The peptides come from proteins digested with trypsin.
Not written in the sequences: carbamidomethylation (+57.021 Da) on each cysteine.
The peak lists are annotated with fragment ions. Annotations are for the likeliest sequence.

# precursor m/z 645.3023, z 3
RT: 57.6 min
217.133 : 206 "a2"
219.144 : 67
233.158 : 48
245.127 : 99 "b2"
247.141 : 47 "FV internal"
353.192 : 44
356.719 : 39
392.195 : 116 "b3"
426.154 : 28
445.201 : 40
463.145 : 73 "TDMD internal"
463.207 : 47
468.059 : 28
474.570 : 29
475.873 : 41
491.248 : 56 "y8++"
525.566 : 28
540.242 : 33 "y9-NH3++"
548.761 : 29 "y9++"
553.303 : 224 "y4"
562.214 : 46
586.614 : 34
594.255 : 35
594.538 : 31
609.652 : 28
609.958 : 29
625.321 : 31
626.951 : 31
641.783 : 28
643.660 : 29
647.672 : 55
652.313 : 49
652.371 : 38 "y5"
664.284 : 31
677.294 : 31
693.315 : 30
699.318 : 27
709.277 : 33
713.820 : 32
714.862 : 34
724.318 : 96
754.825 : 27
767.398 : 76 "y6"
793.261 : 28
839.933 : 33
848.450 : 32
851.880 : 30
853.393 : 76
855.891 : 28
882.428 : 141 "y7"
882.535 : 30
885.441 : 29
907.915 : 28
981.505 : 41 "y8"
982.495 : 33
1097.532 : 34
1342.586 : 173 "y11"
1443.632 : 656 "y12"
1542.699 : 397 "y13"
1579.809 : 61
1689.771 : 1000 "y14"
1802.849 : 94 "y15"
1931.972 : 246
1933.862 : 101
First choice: MIFVTDMDVDDVSYRK (0.99)
Chemical formula: C84H132N20O28S2; Calculated monoisotopic mass: 1932.8961 Da; Bond coverage: 11 of 15; Observed mass: 1932.885 Da; Order not shown by the fragments: D6-M7, S13-K16